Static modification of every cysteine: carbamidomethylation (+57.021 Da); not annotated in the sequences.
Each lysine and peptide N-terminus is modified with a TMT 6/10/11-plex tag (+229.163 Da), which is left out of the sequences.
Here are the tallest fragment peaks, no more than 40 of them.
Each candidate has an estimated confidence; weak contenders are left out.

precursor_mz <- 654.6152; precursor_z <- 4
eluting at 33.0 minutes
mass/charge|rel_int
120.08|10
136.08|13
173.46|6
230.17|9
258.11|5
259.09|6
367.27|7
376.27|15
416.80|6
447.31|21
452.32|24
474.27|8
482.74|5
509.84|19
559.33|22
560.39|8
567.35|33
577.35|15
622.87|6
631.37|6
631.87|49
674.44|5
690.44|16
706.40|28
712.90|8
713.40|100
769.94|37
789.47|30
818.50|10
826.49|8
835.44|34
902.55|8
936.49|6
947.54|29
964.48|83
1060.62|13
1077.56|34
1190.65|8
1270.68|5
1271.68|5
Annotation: Imm-F (120.08), Imm-Y (136.08), whole tag (230.17), internal-EE (259.09), y2++ (367.27), y1 (376.27), y3++ (416.80), y4++ (452.32), y5++ (509.84), b3 (559.33), y6++ (567.35), y7-H2O++ (622.87), y7++ (631.87), b4 (706.40), y8++ (713.40), y9++ (769.94), y10++ (826.49), b5 (835.44), a6 (936.49), b6 (964.48), b7 (1077.56), b8 (1190.65)
Peptide: ESLFEELLYEDDAVKK
P(correct): 99%
PTMs: only the fixed ones
Error: -1.3 ppm
Bonds covered: 13 of 15
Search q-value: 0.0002
Order taken from the database: E1-L3

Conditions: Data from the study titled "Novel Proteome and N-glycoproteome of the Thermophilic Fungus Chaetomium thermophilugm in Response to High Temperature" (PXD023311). Taxon: Thermochaetoides thermophila. Sample details: strain: CGMCC 3.17990; material: mycelium; medium: CCM medium; time: 3 days growth; temperature: 30, 50 and 55 °C mixed in one TMT set; fraction: 9. Peptides were produced with trypsin as the protease. Data were collected with HCD fragmentation on Q Exactive Plus.